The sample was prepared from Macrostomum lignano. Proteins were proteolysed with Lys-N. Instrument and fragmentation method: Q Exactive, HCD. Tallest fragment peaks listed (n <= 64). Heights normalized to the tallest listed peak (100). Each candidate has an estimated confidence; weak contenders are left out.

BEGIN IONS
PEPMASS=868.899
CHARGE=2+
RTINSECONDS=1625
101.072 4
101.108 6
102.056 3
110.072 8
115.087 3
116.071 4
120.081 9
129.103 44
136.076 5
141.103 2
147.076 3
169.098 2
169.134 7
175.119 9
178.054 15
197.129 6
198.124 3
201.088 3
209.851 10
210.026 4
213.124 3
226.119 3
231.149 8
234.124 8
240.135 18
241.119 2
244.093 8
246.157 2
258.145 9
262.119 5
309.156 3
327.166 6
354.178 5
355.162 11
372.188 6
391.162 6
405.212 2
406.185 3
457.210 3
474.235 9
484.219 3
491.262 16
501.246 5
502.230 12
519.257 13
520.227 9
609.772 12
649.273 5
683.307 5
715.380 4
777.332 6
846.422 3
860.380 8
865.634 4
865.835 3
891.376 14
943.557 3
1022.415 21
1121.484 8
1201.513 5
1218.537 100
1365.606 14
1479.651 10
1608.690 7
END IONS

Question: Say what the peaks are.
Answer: {"imm(Q)": 101.072, "a(1)": 101.108, "imm(E)": 102.056, "imm(F)": 120.081, "int PV-CO": 169.134, "y(1)": 175.119, "int PV": 197.129, "int NF-CO": 234.124, "b(2)-H2O": 240.135, "b(2)-NH3": 241.119, "int EN": 244.093, "y(2)": 246.157, "b(2)": 258.145, "int NF": 262.119, "b(3)-H2O": 354.178, "b(3)-NH3": 355.162, "b(3)": 372.188, "int ENF": 391.162, "y(3)": 406.185, "a(4)": 491.262, "b(4)-H2O": 501.246, "b(4)-NH3": 502.230, "b(4)": 519.257, "y(4)": 520.227, "y(10)++": 609.772, "y(5)": 649.273, "y(11)++": 683.307, "b(6)": 715.380, "y(6)": 777.332, "b(7)": 846.422, "parent-NH3++": 860.380, "y(7)": 891.376, "y(8)": 1022.415, "y(9)": 1121.484, "y(10)-NH3": 1201.513, "y(10)": 1218.537, "y(11)": 1365.606, "y(12)": 1479.651, "y(13)": 1608.690}

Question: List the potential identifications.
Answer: KENFPVMNQENC[+57.0215]AR (confident, 99%)

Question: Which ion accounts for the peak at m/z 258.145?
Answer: It is b(2) at m/z 258.145: the first 2 residues (KE), charge 1+.

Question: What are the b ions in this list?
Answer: b2, b3, b4, b6 and b7.

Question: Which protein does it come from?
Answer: WSC domain-containing protein (BOX15_Mlig024181g1, A0A267DDF4), residues 94 to 107 (not unique: other genes encoding it, 1).

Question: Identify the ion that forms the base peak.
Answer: m/z 1218.537 represents y(10), namely the last 10 residues (PVMNQENCAR), charge 1+.